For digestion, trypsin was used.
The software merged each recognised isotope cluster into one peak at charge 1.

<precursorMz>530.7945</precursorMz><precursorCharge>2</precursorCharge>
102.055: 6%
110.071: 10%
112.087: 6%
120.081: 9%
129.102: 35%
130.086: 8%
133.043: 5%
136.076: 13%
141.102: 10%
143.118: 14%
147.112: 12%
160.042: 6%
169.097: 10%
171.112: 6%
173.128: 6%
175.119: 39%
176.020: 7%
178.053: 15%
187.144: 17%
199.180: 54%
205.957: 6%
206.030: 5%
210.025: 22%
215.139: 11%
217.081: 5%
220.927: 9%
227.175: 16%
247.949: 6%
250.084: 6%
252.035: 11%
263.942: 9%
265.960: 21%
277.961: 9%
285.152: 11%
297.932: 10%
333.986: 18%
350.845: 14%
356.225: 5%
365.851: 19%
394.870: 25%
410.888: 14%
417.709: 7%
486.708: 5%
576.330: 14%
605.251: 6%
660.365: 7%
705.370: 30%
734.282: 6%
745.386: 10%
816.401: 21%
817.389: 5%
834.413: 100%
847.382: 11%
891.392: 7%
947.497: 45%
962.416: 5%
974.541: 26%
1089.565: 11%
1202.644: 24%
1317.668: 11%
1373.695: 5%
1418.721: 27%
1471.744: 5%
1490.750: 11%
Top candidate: LLEEC(cam)LKR, probability 75% or IIEEIC(cam)RK, probability 15% or LLEELRC(cam)K, probability 5%
Peak assignments, taking the likeliest candidate: 102.055 is immonium E, 112.087 is immonium R-NH3, 133.043 is immonium C(cam), 175.119 is y1, 199.180 is a2, 227.175 is b2, 417.709 is y6^2, 576.330 is y4, 705.370 is y5, 816.401 is y6-H2O, 817.389 is y6-NH3, 834.413 is y6, 947.497 is y7